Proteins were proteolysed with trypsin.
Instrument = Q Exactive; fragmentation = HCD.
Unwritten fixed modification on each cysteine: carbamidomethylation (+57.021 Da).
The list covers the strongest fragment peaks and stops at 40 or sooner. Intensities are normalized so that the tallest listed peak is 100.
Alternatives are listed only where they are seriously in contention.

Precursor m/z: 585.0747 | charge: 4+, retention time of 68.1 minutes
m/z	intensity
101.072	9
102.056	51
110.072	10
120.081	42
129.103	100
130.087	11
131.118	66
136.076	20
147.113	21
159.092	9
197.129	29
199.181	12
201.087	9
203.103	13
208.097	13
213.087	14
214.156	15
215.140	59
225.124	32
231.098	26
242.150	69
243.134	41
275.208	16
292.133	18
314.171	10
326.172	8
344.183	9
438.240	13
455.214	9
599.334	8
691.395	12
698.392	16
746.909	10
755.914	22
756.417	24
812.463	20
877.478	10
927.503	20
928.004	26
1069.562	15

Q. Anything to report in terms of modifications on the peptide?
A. Yes, it is modified: dioxidation on M17.

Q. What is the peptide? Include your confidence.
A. LQLETEIEALKEELLFM(diox)KK
Posterior probability: 0.90

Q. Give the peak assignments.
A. 101.07 imm Q; 102.06 imm E; 120.08 imm F; 129.10 y1-H2O; 130.09 y1-NH3; 147.11 y1; 214.16 a2; 225.12 b2-NH3; 242.15 b2; 275.21 y2; 314.17 int(IEA); 326.17 int(LET-H2O); 344.18 int(LET); 438.24 y3; 599.33 y9 2+; 691.40 y11 2+; 698.39 y5; 746.91 y12-H2O 2+; 755.91 y12 2+; 756.42 y12 2+ isotope; 812.46 y13 2+; 927.50 y15 2+; 928.00 y15 2+ isotope; 1069.56 y8

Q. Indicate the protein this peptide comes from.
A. Keratin, type I cytoskeletal 18 (KRT18, P05783, Homo sapiens), residues 197 to 215.

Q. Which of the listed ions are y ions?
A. y1, y2, y3, y5, y8, y9, y11, y12, y13 and y15.

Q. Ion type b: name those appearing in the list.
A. b2.